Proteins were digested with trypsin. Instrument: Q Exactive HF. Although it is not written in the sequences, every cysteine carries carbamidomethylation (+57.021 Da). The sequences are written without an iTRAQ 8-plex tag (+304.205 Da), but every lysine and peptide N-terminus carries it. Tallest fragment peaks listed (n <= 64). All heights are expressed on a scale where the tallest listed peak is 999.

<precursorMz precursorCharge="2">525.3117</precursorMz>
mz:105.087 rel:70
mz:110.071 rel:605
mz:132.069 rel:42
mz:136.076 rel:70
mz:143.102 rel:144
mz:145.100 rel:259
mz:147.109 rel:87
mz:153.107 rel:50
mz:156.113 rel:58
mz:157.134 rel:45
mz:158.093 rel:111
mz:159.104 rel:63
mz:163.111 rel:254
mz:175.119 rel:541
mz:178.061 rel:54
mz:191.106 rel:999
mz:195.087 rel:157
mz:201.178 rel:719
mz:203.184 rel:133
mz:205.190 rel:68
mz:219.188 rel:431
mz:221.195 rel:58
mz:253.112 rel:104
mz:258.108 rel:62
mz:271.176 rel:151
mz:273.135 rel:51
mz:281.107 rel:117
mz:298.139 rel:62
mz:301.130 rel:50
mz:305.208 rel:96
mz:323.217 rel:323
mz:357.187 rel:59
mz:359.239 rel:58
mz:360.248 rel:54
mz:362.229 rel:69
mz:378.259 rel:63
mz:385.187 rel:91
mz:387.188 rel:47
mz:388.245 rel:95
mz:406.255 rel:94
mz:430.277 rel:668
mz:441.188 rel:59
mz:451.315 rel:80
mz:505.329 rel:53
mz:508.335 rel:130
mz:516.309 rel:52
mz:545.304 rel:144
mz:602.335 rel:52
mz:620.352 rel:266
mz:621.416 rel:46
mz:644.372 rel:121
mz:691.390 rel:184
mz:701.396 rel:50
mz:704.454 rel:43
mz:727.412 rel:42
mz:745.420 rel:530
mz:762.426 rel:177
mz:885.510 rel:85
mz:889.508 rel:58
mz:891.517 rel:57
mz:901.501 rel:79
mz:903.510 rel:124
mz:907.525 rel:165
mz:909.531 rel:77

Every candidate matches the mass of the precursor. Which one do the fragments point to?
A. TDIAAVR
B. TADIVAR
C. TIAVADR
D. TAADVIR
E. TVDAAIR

Choose E, TVDAAIR. Tally of matched b and y ions: 3 for A, 3 for B, 3 for C, 4 for D and 10 for E.

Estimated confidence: high
Marked peaks:
mz,ion
158.093,y1-17
175.119,y1
258.108,internal DAA
271.176,y2-17
359.239,y3
378.259,a1
406.255,b1
430.277,y4
505.329,b2
516.309,prec-18^2
545.304,y5
602.335,b3-18
620.352,b3
644.372,y6
691.390,b4
762.426,b5